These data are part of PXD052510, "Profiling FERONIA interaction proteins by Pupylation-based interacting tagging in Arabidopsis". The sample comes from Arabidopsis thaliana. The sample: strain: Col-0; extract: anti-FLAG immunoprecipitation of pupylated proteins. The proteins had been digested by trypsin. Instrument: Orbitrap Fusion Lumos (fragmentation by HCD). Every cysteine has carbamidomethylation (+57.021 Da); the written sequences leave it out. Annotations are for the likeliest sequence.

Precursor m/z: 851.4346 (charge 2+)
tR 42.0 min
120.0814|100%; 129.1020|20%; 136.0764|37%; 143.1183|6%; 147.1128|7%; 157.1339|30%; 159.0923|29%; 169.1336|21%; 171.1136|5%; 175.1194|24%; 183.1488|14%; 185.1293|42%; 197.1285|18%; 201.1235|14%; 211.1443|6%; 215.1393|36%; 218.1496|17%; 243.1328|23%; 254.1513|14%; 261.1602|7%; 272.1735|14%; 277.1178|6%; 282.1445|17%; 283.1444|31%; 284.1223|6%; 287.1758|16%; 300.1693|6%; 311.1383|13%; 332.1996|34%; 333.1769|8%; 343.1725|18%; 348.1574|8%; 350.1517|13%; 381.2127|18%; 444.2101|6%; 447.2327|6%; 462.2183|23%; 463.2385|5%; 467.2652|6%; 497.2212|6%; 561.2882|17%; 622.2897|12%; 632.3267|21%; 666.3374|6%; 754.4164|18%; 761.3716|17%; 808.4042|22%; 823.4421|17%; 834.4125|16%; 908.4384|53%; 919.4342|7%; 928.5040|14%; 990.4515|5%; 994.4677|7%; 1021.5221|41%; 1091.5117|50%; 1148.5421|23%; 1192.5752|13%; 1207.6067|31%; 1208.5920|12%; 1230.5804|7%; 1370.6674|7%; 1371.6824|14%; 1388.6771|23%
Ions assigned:
147.11,y1
218.15,y2
333.18,y3
462.22,y4
561.29,y5
632.33,y6
761.37,y7
908.44,y8
1021.52,y9
1207.61,y10
1370.67,y11
185.13,b2
332.20,b3
129.10,y1-H2O
201.12,y2-NH3
444.21,y4-H2O
157.13,a2
143.12,internal AV-CO
171.11,internal AV
261.16,internal LF
277.12,internal FE
283.14,internal FY-CO
300.17,internal WL
311.14,internal FY
348.16,internal FEA
350.15,internal YW
463.24,internal YWL
497.22,internal FYW
120.08,imm(F)
136.08,imm(Y)
159.09,imm(W)
Top candidate: ALFYWLFEAVEDAK (prob. 99%)
PTMs: none | Elemental formula: C84H116N16O22 | Monoisotopic mass: 1700.8450 Da | Matched intensity: 56% | Order not shown by the fragments: A1-L2